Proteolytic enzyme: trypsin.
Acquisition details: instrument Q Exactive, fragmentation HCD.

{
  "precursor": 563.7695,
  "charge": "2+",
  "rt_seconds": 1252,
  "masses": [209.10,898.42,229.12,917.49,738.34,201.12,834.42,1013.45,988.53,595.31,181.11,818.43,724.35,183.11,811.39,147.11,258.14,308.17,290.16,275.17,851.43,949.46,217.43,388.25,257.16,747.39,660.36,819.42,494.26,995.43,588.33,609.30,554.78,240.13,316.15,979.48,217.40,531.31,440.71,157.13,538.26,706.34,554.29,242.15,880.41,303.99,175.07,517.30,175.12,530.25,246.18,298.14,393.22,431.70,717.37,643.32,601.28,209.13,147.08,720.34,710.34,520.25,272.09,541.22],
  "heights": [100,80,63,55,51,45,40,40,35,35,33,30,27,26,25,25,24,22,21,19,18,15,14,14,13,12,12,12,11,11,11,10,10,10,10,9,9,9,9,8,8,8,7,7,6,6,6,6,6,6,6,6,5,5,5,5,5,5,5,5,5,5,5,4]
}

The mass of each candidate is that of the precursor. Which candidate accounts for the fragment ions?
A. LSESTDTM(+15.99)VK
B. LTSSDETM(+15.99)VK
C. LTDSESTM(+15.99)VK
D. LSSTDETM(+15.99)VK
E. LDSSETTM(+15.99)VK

E, which is LDSSETTM(+15.99)VK.

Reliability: high
Peak labels:
m/z 898.42: y8
m/z 229.12: b2
m/z 201.12: a2
m/z 834.42: y8-CH4SO
m/z 1013.45: y9
m/z 595.31: y5
m/z 724.35: y6
m/z 811.39: y7
m/z 147.11: y1
m/z 747.39: y7-CH4SO
m/z 494.26: y4
m/z 995.43: y9-H2O
m/z 316.15: b3
m/z 531.31: y5-CH4SO
m/z 440.71: y8-H2O++
m/z 706.34: y6-H2O
m/z 880.41: y8-H2O
m/z 246.18: y2
m/z 298.14: b3-H2O
m/z 393.22: y3